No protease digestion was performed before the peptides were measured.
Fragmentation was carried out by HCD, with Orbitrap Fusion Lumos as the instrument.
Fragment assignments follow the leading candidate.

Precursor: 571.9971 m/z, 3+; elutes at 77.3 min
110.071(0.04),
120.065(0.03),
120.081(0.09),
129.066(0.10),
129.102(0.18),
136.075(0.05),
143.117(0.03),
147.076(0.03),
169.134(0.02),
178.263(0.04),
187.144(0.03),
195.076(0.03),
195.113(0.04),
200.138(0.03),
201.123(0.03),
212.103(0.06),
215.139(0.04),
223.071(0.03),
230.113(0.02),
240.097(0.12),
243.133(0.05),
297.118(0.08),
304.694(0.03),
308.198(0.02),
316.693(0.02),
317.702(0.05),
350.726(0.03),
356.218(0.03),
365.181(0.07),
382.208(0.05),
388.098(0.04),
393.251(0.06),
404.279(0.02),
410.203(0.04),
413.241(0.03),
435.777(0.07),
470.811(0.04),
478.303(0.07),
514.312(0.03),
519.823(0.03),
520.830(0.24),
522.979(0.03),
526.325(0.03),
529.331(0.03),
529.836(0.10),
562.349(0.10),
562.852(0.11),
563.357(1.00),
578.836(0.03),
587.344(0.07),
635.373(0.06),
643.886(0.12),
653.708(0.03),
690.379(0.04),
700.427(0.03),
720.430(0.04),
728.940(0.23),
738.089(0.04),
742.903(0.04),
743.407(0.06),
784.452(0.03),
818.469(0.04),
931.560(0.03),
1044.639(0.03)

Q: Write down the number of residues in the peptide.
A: Peptide length = 15 residues.

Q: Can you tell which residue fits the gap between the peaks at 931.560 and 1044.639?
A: The separation is 113.079, consistent with leucine or isoleucine (L/I) at residue mass 113.084.

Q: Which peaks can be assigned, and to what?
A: y1+ at 120.065, a2+ at 230.113, b2-H2O+ at 240.097, b3-H2O+ at 297.118, int LIE at 356.218, b4-H2O+ at 410.203, int GLIE at 413.241, y9-NH3++ at 514.312, y10-NH3++ at 578.836, y10++ at 587.344, y11-NH3++ at 635.373, y11++ at 643.886, y6+ at 690.379, y12++ at 700.427, y13-NH3++ at 720.430, y13++ at 728.940, y14-NH3++ at 784.452, y7+ at 818.469, y8+ at 931.560, y9+ at 1044.639

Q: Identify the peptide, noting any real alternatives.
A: EQGLIEILKKVSQQT
ID confidence: secure, 99%
Could also be: none close

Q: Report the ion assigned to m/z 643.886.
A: m/z 643.886 represents y11++, namely the last 11 residues (IEILKKVSQQT), charge 2+.